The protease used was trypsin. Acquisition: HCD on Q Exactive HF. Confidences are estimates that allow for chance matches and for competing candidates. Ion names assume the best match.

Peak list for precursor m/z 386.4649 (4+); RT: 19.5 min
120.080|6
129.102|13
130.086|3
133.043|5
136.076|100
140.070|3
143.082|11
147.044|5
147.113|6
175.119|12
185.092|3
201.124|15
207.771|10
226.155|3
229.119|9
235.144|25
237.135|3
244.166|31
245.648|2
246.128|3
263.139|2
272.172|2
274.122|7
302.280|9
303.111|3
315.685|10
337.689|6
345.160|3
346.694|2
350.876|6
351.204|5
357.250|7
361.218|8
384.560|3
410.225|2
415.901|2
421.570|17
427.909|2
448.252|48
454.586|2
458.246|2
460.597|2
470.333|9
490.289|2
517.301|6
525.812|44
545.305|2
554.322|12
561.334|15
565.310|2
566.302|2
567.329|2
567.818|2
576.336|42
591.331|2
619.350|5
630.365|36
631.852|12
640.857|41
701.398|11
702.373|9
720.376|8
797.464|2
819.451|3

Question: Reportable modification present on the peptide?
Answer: No, none.

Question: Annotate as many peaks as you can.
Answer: y1 175.119; y3 361.218; y4 448.252; y5 561.334; y7 797.464; y9²⁺ 525.812; y9³⁺ 350.876; y10²⁺ 576.336; y10³⁺ 384.560; y11²⁺ 640.857; y12³⁺ 460.597; b2 263.139; y9-NH3²⁺ 517.301; y10-H2O²⁺ 567.329; y10-NH3²⁺ 567.818; y11-H2O²⁺ 631.852; a2 235.144; internal IS 201.124; internal VE 229.119; internal VH 237.135; internal PRVH 490.289; imm(Y) 136.076

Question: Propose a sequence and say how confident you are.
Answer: YVETPRVHISSVR (prob. 99%)
Probably co-isolated: AAC(cam)LLPK (2+, m/z 386.72): b2 143.082; y1 147.113; y2 244.166; b3 303.111; y3 357.250; y4 470.333; y5 630.365; y6 701.398